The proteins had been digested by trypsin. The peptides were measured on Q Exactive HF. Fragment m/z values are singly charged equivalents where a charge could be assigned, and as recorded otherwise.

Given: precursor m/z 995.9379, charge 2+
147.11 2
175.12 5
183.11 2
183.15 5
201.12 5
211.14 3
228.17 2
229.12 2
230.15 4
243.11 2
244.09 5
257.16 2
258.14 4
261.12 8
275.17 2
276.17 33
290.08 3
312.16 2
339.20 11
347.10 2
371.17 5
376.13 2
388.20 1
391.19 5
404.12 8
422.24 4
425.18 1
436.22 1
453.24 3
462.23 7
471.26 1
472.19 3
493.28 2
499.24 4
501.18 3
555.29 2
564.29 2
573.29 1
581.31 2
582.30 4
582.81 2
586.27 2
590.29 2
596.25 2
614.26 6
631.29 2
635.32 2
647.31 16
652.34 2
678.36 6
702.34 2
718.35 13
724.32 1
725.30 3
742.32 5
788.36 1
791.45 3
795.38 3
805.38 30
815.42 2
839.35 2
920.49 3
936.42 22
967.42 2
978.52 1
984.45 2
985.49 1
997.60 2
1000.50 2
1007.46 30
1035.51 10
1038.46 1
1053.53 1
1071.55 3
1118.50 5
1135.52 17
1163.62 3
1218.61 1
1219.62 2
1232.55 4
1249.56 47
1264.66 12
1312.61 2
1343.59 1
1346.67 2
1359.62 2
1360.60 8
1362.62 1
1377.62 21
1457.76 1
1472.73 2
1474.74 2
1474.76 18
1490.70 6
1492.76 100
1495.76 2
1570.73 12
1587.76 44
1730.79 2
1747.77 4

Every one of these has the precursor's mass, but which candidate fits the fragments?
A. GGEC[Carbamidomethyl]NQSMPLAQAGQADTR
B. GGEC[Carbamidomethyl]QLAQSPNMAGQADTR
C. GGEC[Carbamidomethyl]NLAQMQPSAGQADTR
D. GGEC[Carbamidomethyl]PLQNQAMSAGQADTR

GGEC[Carbamidomethyl]PLQNQAMSAGQADTR, option D. b and y ions with a match: 13 for A, 12 for B, 13 for C and 21 for D.

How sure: confident
What each peak is:
175.12 → y1+
276.17 → y2+
391.19 → y3+
462.23 → y4+
590.29 → y5+
647.31 → y6+
718.35 → y7+
805.38 → y8+
936.42 → y9+
1007.46 → y10+
1135.52 → y11+
1249.56 → y12+
1377.62 → y13+
1490.70 → y14+
1587.76 → y15+
1747.77 → y16+
244.09 → b3+
404.12 → b4+
501.18 → b5+
614.26 → b6+
742.32 → b7+
788.36 → y8-NH3+
1118.50 → y11-NH3+
1232.55 → y12-NH3+
1359.62 → y13-H2O+
1360.60 → y13-NH3+
1570.73 → y15-NH3+
596.25 → b6-H2O+
725.30 → b7-NH3+
376.13 → a4+
586.27 → a6+
183.15 → internal-PL-CO
211.14 → internal-PL
243.11 → internal-QN
290.08 → internal-EC[Carbamidomethyl]
339.20 → internal-PLQ
347.10 → internal-GEC[Carbamidomethyl]
371.17 → internal-C[Carbamidomethyl]PL
453.24 → internal-PLQN
499.24 → internal-C[Carbamidomethyl]PLQ
581.31 → internal-PLQNQ
652.34 → internal-PLQNQA